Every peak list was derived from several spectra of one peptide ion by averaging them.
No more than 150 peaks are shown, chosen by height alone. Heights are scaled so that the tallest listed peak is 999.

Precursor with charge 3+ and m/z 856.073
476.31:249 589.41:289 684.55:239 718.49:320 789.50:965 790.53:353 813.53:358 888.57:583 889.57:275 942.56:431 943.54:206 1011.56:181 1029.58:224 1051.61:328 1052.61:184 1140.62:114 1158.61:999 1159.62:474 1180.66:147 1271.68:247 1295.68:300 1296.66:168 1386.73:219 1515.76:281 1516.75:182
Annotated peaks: 476.31: y4+ | 589.41: y5+ | 718.49: y6+ | 789.50: y7+ | 888.57: y8+ | 1051.61: y9+ | 1180.66: y10+ | 1295.68: y11+ | 684.55: b6+ | 813.53: b7+ | 942.56: b8+ | 1029.58: b9+ | 1158.61: b10+ | 1271.68: b11+ | 1386.73: b12+ | 1515.76: b13+ | 1011.56: b9-H2O+ | 1140.62: b10-H2O+ | 790.53: y7+ iso1 | 943.54: b8+ iso1 | 1052.61: y9+ iso1 | 1159.62: b10+ iso1 | 1296.66: y11+ iso1 | 1516.75: b13+ iso1
Shortlist:
* DGLRELEESEIDEYVAEIEAEK (0.99)
Modifications: none; Chemical formula: C109H172N26O45; Monoisotopic mass: 2565.1970 Da; Share of listed intensity explained: 97%; Stretches of unproven order: D1-L6, E19-K22

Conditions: Taxon: Zea mays. How were the ions fragmented? By HCD. Fragment m/z values are accurate only to about 0.5.